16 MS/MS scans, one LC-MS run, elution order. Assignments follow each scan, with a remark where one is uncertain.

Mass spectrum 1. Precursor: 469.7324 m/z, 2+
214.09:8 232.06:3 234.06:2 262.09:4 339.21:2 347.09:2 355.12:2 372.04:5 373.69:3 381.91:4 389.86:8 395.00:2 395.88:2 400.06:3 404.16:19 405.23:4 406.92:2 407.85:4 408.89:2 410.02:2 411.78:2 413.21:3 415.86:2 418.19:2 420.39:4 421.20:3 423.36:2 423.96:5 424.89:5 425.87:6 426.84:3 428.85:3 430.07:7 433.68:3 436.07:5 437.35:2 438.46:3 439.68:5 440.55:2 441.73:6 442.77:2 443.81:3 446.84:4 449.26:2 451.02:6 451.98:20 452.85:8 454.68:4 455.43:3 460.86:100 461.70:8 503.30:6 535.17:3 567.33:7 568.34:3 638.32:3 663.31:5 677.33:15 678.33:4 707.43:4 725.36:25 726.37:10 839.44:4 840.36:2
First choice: unknown

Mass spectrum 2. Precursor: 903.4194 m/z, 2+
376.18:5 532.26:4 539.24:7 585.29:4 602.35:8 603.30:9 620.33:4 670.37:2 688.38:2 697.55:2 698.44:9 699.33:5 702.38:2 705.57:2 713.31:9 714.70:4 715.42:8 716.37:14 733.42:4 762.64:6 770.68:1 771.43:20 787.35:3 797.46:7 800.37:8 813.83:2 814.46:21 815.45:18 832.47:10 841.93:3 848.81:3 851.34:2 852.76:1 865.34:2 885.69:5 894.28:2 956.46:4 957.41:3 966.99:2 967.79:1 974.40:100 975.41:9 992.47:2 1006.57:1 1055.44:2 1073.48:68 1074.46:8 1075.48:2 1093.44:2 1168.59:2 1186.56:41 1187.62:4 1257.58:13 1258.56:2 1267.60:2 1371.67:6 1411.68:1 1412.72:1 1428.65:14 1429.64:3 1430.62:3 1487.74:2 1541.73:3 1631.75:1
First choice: TYLGNALVC[Carbamidomethyl]TC[Propionamide]YGGSR [probable]
Modifications: carbamidomethylation on C9 and propionamide on C11 | Mass error: +0.3 ppm | Share of listed intensity explained: 81% | Bonds covered: 13 of 15 | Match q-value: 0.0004
Annotation:
* 376.18 = y4
* 539.24 = y5
* 713.31 = y6
* 974.40 = y8
* 1073.48 = y9
* 1186.56 = y10
* 1257.58 = y11
* 1371.67 = y12
* 1428.65 = y13
* 1541.73 = y14
* 771.43 = y14++
* 620.33 = b6
* 733.42 = b7
* 832.47 = b8
* 992.47 = b9
* 1267.60 = b11
* 1430.62 = b12
* 1487.74 = b13
* 1631.75 = b15
* 797.46 = y7-NH3
* 956.46 = y8-H2O
* 1055.44 = y9-H2O
* 1168.59 = y10-H2O
* 532.26 = b5-NH3
* 602.35 = b6-H2O
* 603.30 = b6-NH3
* 715.42 = b7-H2O
* 716.37 = b7-NH3
* 814.46 = y7 or b8-H2O
* 975.41 = y8 isotope
* 1074.46 = y9 isotope
* 1187.62 = y10 isotope
* 1258.56 = y11 isotope
* 1429.64 = y13 isotope

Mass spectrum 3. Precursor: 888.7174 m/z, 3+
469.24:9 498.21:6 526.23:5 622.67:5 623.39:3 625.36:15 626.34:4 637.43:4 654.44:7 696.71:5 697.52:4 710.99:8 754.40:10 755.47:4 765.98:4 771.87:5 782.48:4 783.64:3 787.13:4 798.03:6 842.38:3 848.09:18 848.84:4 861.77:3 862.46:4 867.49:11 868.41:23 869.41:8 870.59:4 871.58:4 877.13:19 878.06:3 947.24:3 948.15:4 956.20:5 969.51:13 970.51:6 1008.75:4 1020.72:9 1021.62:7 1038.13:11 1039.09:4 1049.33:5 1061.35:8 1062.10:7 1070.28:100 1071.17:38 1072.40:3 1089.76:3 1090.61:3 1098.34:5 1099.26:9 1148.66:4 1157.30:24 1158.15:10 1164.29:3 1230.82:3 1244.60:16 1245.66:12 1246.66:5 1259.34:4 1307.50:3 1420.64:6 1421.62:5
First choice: no reliable match

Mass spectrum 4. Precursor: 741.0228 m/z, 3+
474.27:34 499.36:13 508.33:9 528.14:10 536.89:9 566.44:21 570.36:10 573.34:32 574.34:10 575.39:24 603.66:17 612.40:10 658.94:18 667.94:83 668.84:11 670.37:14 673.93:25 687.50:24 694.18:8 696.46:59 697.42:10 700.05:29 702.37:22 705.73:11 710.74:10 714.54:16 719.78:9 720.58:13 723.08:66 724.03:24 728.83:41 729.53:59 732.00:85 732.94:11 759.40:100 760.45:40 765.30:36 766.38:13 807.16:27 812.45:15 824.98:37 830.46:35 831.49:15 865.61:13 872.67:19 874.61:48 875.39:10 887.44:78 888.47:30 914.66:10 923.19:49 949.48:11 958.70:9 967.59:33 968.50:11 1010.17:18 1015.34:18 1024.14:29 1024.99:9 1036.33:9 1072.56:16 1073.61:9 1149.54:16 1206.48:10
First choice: DSC[Propionamide]TMRPSSLGQGAGEVWLR [probable]
Modifications: propionamide on C3 | Mass error: +2.2 ppm | Share of listed intensity explained: 67% | Bonds covered: 17 of 19 | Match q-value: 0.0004
Annotation:
* 474.27 = y3
* 573.34 = y4
* 702.37 = y5
* 759.40 = y6
* 830.46 = y7
* 887.44 = y8
* 508.33 = y9++
* 1072.56 = y10
* 536.89 = y10++
* 728.83 = y14++
* 807.16 = y15++
* 872.67 = y16++
* 923.19 = y17++
* 1010.17 = y18++
* 765.30 = b6
* 949.48 = b8
* 1036.33 = b9
* 1149.54 = b10
* 575.39 = b10++
* 1206.48 = b11
* 667.94 = b12++
* 696.46 = b13++
* 732.00 = b14++
* 824.98 = b16++
* 874.61 = b17++
* 967.59 = b18++
* 1024.14 = b19++
* 812.45 = y7-H2O
* 658.94 = b12-H2O++
* 574.34 = y4 isotope
* 766.38 = b6 isotope
* 831.49 = y7 isotope
* 888.47 = y8 isotope
* 1073.61 = y10 isotope

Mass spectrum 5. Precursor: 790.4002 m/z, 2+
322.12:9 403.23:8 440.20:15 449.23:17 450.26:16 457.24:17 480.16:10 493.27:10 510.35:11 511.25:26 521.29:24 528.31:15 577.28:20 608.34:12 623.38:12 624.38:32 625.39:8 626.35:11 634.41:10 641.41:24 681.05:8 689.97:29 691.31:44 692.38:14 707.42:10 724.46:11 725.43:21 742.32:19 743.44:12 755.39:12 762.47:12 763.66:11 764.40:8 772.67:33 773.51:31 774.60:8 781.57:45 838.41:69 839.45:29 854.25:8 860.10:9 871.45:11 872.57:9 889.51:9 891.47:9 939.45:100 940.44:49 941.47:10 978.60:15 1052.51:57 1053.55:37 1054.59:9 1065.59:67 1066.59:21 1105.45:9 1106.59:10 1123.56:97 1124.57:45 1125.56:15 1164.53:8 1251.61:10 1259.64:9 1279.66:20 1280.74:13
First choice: SNVGVALTFNC[Propionamide]VER [probable]
Modifications: propionamide on C11 | Mass error: +2.2 ppm | Share of listed intensity explained: 67% | Bonds covered: 9 of 13 | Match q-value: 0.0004
Annotation:
* 403.23 = y3
* 577.28 = y4
* 691.31 = y5
* 838.41 = y6
* 939.45 = y7
* 1052.51 = y8
* 1123.56 = y9
* 1279.66 = y11
* 689.97 = y12++
* 457.24 = b5
* 528.31 = b6
* 641.41 = b7
* 742.32 = b8
* 889.51 = b9
* 440.20 = b5-NH3
* 510.35 = b6-H2O
* 511.25 = b6-NH3
* 623.38 = b7-H2O
* 624.38 = b7-NH3
* 724.46 = b8-H2O
* 725.43 = b8-NH3
* 871.45 = b9-H2O
* 1259.64 = b12-NH3
* 781.57 = precursor-H2O++
* 625.39 = b7-NH3 isotope
* 692.38 = y5 isotope
* 743.44 = b8 isotope
* 839.45 = y6 isotope
* 940.44 = y7 isotope
* 1053.55 = y8 isotope
* 1124.57 = y9 isotope
* 1280.74 = y11 isotope

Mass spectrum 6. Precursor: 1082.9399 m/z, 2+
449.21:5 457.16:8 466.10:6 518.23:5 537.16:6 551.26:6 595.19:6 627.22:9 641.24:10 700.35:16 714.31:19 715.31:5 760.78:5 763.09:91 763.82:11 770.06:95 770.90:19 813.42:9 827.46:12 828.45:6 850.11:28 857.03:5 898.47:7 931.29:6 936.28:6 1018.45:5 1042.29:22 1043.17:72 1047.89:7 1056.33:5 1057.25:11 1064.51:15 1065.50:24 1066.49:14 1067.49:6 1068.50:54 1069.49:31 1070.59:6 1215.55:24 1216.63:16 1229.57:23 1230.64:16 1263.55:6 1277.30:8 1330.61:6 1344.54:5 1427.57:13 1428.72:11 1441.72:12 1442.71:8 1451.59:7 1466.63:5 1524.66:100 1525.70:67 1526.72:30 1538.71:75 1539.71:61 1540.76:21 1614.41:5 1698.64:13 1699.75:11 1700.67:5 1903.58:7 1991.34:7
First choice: not identified

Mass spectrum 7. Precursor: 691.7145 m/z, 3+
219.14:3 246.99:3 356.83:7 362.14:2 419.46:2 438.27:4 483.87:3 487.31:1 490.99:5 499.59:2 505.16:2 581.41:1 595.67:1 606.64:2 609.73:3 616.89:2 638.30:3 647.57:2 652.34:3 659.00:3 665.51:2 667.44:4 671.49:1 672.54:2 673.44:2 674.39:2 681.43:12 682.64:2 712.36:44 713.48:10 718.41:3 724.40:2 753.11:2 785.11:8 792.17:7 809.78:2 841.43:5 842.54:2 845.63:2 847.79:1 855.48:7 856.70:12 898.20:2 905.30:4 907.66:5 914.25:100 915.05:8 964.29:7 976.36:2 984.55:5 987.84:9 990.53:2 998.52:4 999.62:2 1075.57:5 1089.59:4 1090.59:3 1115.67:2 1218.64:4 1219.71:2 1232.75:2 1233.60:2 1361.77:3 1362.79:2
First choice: VFDEFKPLVE[Methyl]E[Methyl]PQNLIK [uncertain] / VFDE[Methyl]FKPLVEE[Methyl]PQNLIK [outside chance] / VFDEFK[Methyl]PLVEE[Methyl]PQNLIK [outside chance] / VFDE[Methyl]FKPLVE[Methyl]EPQNLIK [outside chance]
Annotation under the best match:
* 712.36 = y6
* 356.83 = y6++
* 855.48 = y7
* 998.52 = y8
* 718.41 = y12++
* 792.17 = y13++
* 856.70 = y14++
* 914.25 = y15++
* 987.84 = y16++
* 246.99 = b2
* 362.14 = b3
* 638.30 = b5
* 1075.57 = b9
* 1218.64 = b10
* 1361.77 = b11
* 681.43 = b11++
* 907.66 = b15++
* 964.29 = b16++
* 219.14 = a2
* 713.48 = y6 isotope
* 999.62 = y8 isotope
* 1219.71 = b10 isotope
* 1362.79 = b11 isotope

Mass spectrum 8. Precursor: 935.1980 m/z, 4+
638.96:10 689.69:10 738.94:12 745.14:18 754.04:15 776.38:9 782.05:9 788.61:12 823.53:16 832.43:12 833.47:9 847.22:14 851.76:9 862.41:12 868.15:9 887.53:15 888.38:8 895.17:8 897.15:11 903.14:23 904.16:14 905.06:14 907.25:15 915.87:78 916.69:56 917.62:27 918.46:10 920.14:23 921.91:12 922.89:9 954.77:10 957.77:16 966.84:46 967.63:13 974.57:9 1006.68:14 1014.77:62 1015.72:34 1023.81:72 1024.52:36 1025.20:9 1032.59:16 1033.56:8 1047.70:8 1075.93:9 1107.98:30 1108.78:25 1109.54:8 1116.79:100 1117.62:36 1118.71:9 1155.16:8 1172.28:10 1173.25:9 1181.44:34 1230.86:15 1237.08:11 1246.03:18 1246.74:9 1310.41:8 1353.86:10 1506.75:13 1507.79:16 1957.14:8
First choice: YFAHSILTVSEEEWNTGETYTC[Propionamide]VVAHEALPNR [outside chance]
Annotation:
* 1006.68 = y9
* 887.53 = y15++
* 915.87 = y16++
* 966.84 = y17++
* 1023.81 = y18++
* 1116.79 = y19++
* 1181.44 = y20++
* 1246.03 = y21++
* 1310.41 = y22++
* 1353.86 = y23++
* 832.43 = b7
* 1032.59 = b9
* 689.69 = b12++
* 1506.75 = b13
* 754.04 = b13++
* 847.22 = b14++
* 954.77 = b16++
* 1047.70 = b18++
* 1172.28 = y20-H2O++
* 1033.56 = b9 isotope

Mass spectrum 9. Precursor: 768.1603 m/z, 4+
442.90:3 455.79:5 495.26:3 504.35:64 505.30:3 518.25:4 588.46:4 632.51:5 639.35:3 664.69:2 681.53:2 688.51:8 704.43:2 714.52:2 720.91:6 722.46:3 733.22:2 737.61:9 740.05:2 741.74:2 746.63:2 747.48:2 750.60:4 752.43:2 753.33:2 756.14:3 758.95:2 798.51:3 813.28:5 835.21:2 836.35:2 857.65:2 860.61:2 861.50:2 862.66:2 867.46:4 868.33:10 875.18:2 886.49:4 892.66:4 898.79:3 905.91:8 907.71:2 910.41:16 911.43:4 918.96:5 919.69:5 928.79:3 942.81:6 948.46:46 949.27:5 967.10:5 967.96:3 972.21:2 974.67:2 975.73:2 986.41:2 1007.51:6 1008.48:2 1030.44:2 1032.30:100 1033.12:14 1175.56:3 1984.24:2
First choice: LLQLPLGFLYVHHTYVPAPPC[Propionamide]TDFTR [uncertain]
Annotation:
* 639.35 = y5
* 813.28 = y6
* 910.41 = y7
* 455.79 = y7++
* 1007.51 = y8
* 504.35 = y8++
* 1175.56 = y10
* 588.46 = y10++
* 868.33 = y22+++
* 905.91 = y23+++
* 986.41 = y25+++
* 1032.30 = b18++
* 688.51 = b18+++
* 948.46 = b16++ or y24+++
* 911.43 = y7 isotope
* 1008.48 = y8 isotope

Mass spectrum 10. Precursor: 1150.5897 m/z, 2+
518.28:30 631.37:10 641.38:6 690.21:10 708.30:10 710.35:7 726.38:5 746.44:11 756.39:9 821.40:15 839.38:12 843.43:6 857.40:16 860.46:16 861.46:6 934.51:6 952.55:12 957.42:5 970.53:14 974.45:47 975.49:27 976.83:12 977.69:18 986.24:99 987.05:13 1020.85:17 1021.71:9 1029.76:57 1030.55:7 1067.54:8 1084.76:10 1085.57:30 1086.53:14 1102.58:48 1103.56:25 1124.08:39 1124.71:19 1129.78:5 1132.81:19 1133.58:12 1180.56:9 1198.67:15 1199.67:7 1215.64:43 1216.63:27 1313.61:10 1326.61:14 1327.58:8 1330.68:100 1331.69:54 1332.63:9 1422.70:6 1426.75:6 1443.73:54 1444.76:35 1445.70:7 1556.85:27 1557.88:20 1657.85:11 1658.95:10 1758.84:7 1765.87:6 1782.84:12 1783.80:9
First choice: EISPDTTLLDLQNNDISE[Methyl]LR [probable]
Modifications: methylation on E18 | Mass error: +4.6 ppm | Share of listed intensity explained: 79% | Bonds covered: 14 of 19 | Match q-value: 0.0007
Annotation:
* 518.28 = y4
* 631.37 = y5
* 746.44 = y6
* 860.46 = y7
* 974.45 = y8
* 1102.58 = y9
* 1215.64 = y10
* 1330.68 = y11
* 1443.73 = y12
* 1556.85 = y13
* 1657.85 = y14
* 1758.84 = y15
* 986.24 = y17++
* 1029.76 = y18++
* 857.40 = b8
* 970.53 = b9
* 1085.57 = b10
* 1198.67 = b11
* 1326.61 = b12
* 1782.84 = b16
* 843.43 = y7-NH3
* 957.42 = y8-NH3
* 1313.61 = y11-NH3
* 1426.75 = y12-NH3
* 726.38 = b7-H2O
* 839.38 = b8-H2O
* 952.55 = b9-H2O
* 1067.54 = b10-H2O
* 1180.56 = b11-H2O
* 1422.70 = b13-H2O
* 1765.87 = b16-NH3
* 861.46 = y7 isotope
* 975.49 = y8 isotope
* 1086.53 = b10 isotope
* 1103.56 = y9 isotope
* 1199.67 = b11 isotope
* 1216.63 = y10 isotope
* 1327.58 = b12 isotope
* 1331.69 = y11 isotope
* 1444.76 = y12 isotope
* 1557.88 = y13 isotope
* 1658.95 = y14 isotope
* 1783.80 = b16 isotope

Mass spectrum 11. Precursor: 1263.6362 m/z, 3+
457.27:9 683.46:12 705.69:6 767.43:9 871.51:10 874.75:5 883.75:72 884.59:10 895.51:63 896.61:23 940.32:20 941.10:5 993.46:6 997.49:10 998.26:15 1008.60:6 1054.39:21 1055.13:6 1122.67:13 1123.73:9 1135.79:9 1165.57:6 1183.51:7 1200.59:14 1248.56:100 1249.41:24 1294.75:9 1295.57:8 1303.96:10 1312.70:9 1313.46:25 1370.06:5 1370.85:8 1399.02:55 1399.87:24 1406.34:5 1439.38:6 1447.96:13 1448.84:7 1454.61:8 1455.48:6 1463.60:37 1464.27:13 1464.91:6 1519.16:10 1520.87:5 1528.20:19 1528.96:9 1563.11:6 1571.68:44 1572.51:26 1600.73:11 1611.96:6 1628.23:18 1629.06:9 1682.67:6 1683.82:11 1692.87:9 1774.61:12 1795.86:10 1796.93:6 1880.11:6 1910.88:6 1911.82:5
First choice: VE[Methyl]YELSEEGDEPQYLDLPSTATSVNIPDLLPGRK [uncertain] / VEYE[Methyl]LSEEGDEPQYLDLPSTATSVNIPDLLPGRK [uncertain]
Annotation under the best match:
* 457.27 = y4
* 683.46 = y6
* 895.51 = y8
* 1008.60 = y9
* 1122.67 = y10
* 705.69 = y13++
* 883.75 = y17++
* 940.32 = y18++
* 997.49 = y19++
* 1054.39 = y20++
* 1135.79 = y21++
* 1248.56 = y23++
* 1312.70 = y24++
* 1370.06 = y25++
* 1399.02 = y26++
* 1463.60 = y27++
* 1528.20 = y28++
* 1571.68 = y29++
* 1628.23 = y30++
* 993.46 = b8
* 1165.57 = b10
* 1294.75 = b11
* 1682.67 = b14
* 1795.86 = b15
* 1910.88 = b16
* 1447.96 = b26++
* 1303.96 = y24-H2O++
* 1683.82 = y31-NH3++ or y31-H2O++
* 896.61 = y8 isotope
* 1123.73 = y10 isotope
* 1295.57 = b11 isotope
* 1796.93 = b15 isotope
* 1911.82 = b16 isotope

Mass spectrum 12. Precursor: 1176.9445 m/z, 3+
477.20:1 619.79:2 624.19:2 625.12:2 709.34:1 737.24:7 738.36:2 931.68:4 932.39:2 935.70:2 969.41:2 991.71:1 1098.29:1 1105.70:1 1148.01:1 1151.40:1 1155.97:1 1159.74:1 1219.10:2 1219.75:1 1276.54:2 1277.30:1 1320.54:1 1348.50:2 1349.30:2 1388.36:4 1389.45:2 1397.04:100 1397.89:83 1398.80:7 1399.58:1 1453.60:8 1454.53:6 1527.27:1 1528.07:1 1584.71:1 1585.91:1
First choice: DVFDFIPGSDQLNVISC[Propionamide]QGLAPSQGRPGLSLVK [outside chance]
Annotation:
* 1276.54 = y24++
* 1348.50 = y26++
* 1397.04 = y27++
* 931.68 = y27+++
* 1453.60 = y28++
* 624.19 = b5
* 737.24 = b6
* 738.36 = b6 isotope

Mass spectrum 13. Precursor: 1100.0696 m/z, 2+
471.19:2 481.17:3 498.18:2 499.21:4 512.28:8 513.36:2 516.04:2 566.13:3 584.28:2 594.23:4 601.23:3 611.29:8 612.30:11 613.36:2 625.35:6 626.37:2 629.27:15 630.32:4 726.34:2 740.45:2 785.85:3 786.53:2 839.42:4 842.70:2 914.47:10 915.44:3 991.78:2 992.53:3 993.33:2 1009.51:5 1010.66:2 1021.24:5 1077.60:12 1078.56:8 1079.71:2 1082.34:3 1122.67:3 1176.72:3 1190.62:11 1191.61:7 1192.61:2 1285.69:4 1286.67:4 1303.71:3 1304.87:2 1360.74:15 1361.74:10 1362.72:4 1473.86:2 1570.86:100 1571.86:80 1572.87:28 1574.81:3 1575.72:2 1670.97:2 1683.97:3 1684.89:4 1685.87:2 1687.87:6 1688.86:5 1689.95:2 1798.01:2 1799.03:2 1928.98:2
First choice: not identified

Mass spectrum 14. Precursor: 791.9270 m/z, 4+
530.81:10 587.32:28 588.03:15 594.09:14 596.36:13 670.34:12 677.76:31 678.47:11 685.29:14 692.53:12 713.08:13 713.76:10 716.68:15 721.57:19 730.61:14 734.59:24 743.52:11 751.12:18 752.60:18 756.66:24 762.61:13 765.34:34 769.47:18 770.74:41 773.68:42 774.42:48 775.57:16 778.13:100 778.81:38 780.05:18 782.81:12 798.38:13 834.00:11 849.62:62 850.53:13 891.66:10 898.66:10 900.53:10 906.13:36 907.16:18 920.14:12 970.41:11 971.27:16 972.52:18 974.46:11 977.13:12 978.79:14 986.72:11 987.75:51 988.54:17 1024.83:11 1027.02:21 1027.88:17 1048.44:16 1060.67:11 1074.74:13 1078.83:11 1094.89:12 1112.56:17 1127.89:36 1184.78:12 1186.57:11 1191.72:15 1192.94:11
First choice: LPSGLPVSLLTLYLDN[Deamidated]NKISNIPDEYFK [uncertain] / LPSGLPVSLLTLYLDNN[Deamidated]KISNIPDEYFK [outside chance]
Annotation under the best match:
* 798.38 = y6
* 1112.56 = y9
* 906.13 = y15++
* 987.75 = y16++
* 1094.89 = y18++
* 1191.72 = b12
* 1027.02 = b19++
* 1127.89 = b21++
* 1060.67 = b11-H2O
* 734.59 = b14++ or y12++
* 849.62 = y14++ or b16++

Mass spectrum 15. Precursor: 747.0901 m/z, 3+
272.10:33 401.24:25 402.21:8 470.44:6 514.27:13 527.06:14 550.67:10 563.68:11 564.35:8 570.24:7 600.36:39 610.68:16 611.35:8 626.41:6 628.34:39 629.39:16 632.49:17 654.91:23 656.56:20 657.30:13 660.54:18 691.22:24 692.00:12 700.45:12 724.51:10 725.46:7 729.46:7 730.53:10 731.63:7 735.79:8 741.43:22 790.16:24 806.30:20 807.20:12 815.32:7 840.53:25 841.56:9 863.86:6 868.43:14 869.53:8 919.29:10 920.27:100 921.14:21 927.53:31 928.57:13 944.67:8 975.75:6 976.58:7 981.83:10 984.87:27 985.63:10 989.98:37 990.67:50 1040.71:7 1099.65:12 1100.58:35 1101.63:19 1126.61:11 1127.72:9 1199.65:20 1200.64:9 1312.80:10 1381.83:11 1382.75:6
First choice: FLPSEQIQ[Deamidated]GVVISVINLEPR [favoured] / FLPSEQ[Deamidated]IQGVVISVINLEPR [outside chance]
Annotation under the best match:
* 272.10 = y2
* 401.24 = y3
* 514.27 = y4
* 628.34 = y5
* 741.43 = y6
* 840.53 = y7
* 927.53 = y8
* 1040.71 = y9
* 570.24 = y10++
* 989.98 = y18++
* 815.32 = b7
* 1100.58 = b10
* 550.67 = b10++
* 1199.65 = b11
* 600.36 = b11++
* 1312.80 = b12
* 700.45 = b13++
* 920.27 = b17++
* 984.87 = b18++
* 724.51 = y6-NH3
* 975.75 = b18-H2O++
* 402.21 = y3 isotope
* 629.39 = y5 isotope
* 841.56 = y7 isotope
* 928.57 = y8 isotope
* 1101.63 = b10 isotope
* 1200.64 = b11 isotope

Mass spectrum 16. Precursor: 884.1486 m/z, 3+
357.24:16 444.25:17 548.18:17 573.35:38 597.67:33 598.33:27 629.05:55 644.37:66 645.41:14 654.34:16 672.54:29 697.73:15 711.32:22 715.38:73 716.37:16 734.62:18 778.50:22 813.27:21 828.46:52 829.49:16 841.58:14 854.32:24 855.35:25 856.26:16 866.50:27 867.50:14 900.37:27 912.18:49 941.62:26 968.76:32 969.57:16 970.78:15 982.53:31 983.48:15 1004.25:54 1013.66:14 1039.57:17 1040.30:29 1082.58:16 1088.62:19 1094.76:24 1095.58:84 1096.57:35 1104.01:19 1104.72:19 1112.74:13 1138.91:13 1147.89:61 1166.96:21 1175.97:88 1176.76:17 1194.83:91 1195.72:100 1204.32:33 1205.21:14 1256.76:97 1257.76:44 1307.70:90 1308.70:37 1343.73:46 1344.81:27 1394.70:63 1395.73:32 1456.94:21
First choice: NADPAELE[Methyl]QIVLSPAFILAAESLPK [probable]
Modifications: methylation on E8 | Mass error: -1.0 ppm | Share of listed intensity explained: 73% | Bonds covered: 18 of 24 | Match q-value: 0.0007
Annotation:
* 357.24 = y3
* 444.25 = y4
* 573.35 = y5
* 644.37 = y6
* 715.38 = y7
* 828.46 = y8
* 941.62 = y9
* 1088.62 = y10
* 1256.76 = y12
* 629.05 = y12++
* 1343.73 = y13
* 672.54 = y13++
* 1456.94 = y14
* 778.50 = y15++
* 1175.97 = y22++
* 598.33 = b6
* 711.32 = b7
* 854.32 = b8
* 982.53 = b9
* 1095.58 = b10
* 1307.70 = b12
* 654.34 = b12++
* 1394.70 = b13
* 697.73 = b13++
* 855.35 = b16++
* 912.18 = b17++
* 968.76 = b18++
* 1004.25 = b19++
* 1039.57 = b20++
* 1104.01 = b21++
* 1147.89 = b22++
* 1204.32 = b23++
* 1082.58 = y20-H2O++
* 645.41 = y6 isotope
* 716.37 = y7 isotope
* 829.49 = y8 isotope
* 983.48 = b9 isotope
* 1096.57 = b10 isotope
* 1257.76 = y12 isotope
* 1308.70 = b12 isotope
* 1344.81 = y13 isotope
* 1395.73 = b13 isotope

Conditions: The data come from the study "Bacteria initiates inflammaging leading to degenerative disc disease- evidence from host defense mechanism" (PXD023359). Organism(s): Homo sapiens. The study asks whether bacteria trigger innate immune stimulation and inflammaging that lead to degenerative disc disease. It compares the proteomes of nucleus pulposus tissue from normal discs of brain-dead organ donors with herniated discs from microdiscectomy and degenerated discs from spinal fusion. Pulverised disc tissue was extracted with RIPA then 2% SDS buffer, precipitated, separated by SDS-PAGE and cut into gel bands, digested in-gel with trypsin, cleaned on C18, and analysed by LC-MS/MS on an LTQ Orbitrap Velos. Sample conditions: clinical group: herniated disc. Cleavage enzyme: trypsin. The mass spectrometer used was LTQ Orbitrap Velos, with CID as the fragmentation method. Fragment masses are of low resolution, good to about 0.5 m/z.